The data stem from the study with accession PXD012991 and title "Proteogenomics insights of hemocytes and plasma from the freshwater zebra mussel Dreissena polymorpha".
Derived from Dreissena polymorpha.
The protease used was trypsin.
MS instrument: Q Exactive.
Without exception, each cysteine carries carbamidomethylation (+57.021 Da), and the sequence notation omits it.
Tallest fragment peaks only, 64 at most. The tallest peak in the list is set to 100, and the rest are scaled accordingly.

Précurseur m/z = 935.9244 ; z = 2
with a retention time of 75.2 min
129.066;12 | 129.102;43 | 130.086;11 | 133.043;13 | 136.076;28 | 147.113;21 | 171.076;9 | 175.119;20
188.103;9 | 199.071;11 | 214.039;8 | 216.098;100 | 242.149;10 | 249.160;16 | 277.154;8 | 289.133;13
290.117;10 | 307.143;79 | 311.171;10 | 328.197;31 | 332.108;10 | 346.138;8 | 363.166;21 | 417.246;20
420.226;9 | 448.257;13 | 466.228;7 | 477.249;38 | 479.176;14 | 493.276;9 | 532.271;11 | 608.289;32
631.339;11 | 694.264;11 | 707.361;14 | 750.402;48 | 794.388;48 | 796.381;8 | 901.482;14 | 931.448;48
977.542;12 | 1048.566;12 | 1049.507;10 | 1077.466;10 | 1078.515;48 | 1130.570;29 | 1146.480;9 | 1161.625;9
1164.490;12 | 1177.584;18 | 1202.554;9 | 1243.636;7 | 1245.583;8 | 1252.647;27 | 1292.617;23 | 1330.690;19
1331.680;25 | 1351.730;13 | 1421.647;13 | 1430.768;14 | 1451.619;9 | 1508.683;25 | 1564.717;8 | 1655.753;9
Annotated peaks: 147.11 (y1); 307.14 (y2); 420.23 (y3); 477.25 (y4); 608.29 (y5); 707.36 (y6); 794.39 (y7); 931.45 (y8); 466.23 (y8^2); 1078.52 (y9); 1177.58 (y10); 1292.62 (y11); 1421.65 (y12); 1508.68 (y13); 1655.75 (y14); 216.10 (b2); 363.17 (b3); 694.26 (b6); 1077.47 (b9); 1164.49 (b10); 1451.62 (b13); 1564.72 (b14); 129.10 (y1-18); 130.09 (y1-17); 289.13 (y2-18); 290.12 (y2-17); 199.07 (b2-17); 346.14 (b3-17); 1146.48 (b10-18); 188.10 (a2); 332.11 (internal-SED); 479.18 (internal-FSED); 133.04 (immonium C(cam))
Interpretation: TNFSEDVFHSVMGLCK, high
Mods: only the fixed ones
Mass error: -2.5 ppm
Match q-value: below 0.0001
Species: Dreissena polymorpha
Measured neutral mass: 1869.834 Da